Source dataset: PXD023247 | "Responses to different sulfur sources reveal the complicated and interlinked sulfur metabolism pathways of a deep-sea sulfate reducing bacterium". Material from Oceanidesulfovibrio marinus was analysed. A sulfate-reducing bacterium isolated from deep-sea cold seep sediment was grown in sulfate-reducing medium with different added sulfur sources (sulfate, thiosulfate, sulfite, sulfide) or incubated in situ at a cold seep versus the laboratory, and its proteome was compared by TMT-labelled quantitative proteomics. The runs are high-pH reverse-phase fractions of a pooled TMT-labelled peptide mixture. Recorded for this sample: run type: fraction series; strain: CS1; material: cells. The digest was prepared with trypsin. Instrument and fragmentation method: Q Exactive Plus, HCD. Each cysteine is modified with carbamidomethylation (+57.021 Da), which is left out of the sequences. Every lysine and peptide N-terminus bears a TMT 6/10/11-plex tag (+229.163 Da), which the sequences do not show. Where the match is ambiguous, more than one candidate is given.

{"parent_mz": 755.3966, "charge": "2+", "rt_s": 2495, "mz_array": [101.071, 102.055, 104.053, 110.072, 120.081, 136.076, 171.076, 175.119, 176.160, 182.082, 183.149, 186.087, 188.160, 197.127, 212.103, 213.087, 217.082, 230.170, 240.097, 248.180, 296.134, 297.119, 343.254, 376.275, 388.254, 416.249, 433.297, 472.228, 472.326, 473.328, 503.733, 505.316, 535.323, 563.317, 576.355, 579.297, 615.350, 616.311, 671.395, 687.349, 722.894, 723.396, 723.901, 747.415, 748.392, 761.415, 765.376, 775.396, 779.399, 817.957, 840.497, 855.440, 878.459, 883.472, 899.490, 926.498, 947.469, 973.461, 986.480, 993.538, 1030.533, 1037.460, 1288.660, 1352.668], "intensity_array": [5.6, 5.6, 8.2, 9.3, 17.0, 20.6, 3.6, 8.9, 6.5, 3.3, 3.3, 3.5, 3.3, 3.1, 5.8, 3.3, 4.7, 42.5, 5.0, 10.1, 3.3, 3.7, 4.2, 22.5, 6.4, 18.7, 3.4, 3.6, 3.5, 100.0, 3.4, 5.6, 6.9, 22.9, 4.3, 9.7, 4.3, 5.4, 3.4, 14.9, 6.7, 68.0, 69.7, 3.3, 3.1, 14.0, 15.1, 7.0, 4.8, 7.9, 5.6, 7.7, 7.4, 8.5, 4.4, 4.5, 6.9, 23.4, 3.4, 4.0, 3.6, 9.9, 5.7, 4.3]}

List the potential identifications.
  WFPDM[+15.9949]DPK | confident

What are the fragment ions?
m/z 104.053: imm(M)
m/z 120.081: imm(F)
m/z 230.170: whole tag
m/z 376.275: y1
m/z 388.254: a1
m/z 416.249: b1
m/z 473.328: y2
m/z 535.323: a2
m/z 563.317: b2
m/z 671.395: y4-CH4SO
m/z 723.396: prec-CH4SO++
m/z 723.901: prec-CH4SO++ iso1
m/z 775.396: b4
m/z 883.472: y6-CH4SO
m/z 947.469: y6
m/z 973.461: b6-CH4SO
m/z 1030.533: y7-CH4SO
m/z 1037.460: b6

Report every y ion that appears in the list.
y1, y2 and y6.

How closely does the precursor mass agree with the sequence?
Calc. m/z 755.3942, error +3.1 ppm.